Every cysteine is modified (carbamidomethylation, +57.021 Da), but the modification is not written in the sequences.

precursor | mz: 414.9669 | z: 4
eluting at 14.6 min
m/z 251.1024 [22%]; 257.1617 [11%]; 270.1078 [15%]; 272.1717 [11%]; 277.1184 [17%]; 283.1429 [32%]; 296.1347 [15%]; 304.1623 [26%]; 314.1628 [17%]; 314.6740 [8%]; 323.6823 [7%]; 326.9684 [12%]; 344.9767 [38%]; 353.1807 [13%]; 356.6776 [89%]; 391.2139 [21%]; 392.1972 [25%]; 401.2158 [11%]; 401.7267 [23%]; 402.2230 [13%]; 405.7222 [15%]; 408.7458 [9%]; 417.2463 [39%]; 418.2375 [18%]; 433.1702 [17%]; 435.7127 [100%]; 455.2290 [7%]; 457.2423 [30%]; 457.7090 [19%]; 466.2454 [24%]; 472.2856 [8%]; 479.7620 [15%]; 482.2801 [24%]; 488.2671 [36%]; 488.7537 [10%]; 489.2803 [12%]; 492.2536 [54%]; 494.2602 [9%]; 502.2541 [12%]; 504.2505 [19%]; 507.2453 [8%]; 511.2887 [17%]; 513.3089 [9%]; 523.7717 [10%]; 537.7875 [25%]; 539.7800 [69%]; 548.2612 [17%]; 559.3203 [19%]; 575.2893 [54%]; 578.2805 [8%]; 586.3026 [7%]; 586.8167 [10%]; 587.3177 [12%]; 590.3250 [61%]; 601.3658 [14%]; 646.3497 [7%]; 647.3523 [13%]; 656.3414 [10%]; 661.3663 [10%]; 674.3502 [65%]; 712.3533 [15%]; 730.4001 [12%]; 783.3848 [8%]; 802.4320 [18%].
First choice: KLPDGYLSAHANQSR (firm)
PTMs: none
Precursor mass error: +0.3 ppm
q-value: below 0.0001
Fragment annotation: int. PDG (270.11); int. SAH (296.13); y6^2 (356.68); y7^2 (392.20); int. PDGY (433.17); y8^2 (435.71); y9^2 (492.25); b5-NH3 (494.26); y4 (504.25); b5 (511.29); y5 (575.29); b6-H2O (656.34); b6 (674.35); y6 (712.35); y7 (783.38)

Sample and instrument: The specimen is from Myxococcus xanthus DK 1622. Sample details: strain: DK1622 background; material: cells. The digestion used trypsin. MS instrument: Orbitrap Exploris 480 | fragmentation: HCD.